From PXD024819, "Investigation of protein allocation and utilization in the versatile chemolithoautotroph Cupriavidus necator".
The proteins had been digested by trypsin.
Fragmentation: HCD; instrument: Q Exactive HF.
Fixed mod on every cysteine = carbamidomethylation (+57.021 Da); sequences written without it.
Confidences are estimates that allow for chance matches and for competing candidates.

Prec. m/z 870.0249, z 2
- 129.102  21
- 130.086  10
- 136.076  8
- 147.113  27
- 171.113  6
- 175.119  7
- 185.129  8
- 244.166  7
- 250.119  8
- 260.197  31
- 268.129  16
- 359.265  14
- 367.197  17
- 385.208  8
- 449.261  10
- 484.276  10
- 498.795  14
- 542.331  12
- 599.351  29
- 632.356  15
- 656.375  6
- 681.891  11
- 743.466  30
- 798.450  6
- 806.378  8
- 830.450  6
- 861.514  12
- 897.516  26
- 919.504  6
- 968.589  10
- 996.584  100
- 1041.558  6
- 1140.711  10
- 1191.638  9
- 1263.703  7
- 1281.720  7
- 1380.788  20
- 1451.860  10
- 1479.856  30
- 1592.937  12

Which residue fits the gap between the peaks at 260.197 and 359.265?
The observed gap, 99.068, agrees with the residue mass of valine (V), 99.068.

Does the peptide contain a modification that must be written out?
No, there is none to report.

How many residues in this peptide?
Residues: 16.

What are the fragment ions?
129.102 is y1-H2O, 130.086 is y1-NH3, 147.113 is y1, 171.113 is AV internal, 260.197 is y2, 359.265 is y3, 385.208 is VPTS internal, 449.261 is b8++, 484.276 is PTSVV internal, 498.795 is b9++, 599.351 is b5, 632.356 is b12-H2O++, 681.891 is b13-H2O++, 743.466 is y7, 798.450 is b7, 861.514 is prec-NH3++, 897.516 is b8, 968.589 is a9, 996.584 is b9, 1263.703 is b12-H2O, 1281.720 is b12, 1380.788 is b13, 1451.860 is a14, 1479.856 is b14, 1592.937 is b15

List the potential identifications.
RLTLDQAVVPTSVVLK [99%]
Apparently also in the isolation window: EAIQGHVLAQASLTGTYTLNPNLAK, 3+, precursor 870.80. Ions: 542.331 is y5, 656.375 is y6, 919.504 is b9, 1191.638 is y11